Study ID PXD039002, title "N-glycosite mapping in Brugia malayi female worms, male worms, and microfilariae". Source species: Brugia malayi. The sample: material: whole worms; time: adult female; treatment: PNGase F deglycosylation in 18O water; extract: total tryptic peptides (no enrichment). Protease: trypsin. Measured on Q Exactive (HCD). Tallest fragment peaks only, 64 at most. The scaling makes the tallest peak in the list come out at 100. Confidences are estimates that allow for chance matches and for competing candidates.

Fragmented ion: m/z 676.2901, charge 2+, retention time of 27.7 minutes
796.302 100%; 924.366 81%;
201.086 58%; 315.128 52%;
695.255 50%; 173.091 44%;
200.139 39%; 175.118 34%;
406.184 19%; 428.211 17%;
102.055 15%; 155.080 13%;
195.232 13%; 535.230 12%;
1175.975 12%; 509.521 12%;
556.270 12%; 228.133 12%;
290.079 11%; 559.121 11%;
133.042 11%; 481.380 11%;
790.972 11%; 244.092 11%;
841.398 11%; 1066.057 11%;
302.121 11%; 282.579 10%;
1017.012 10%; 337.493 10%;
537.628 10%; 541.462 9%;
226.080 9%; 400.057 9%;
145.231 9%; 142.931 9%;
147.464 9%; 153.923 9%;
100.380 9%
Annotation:
175.12 → y1 +R
406.18 → y3 +AC[+57.0215]
535.23 → y4 +E
695.26 → y5 +C[+57.0215]
796.30 → y6 +T
924.37 → y7 +Q
201.09 → b2 +AE
315.13 → b3 +N
428.21 → b4 +L
556.27 → b5 +Q
173.09 → a2
200.14 → internal NL-CO
226.08 → internal EN-H2O
228.13 → internal NL
244.09 → internal EN
290.08 → internal C[+57.0215]E
102.06 → Imm-E
133.04 → Imm-C(cam)
Leading candidate: AENLQTC[+57.0215]EAC[+57.0215]R
P(correct): 99%
Competing matches: -
Elemental formula: C51H86N18O21S2; Calculated mass: 1350.5656 Da; Matched intensity: 73%; Bonds covered: 8 of 10; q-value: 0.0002; From protein: BMA-SPP-10 (bma-spp-10, A0A1U7F3L5); Residues: 267-277; Measured neutral mass: 1350.566 Da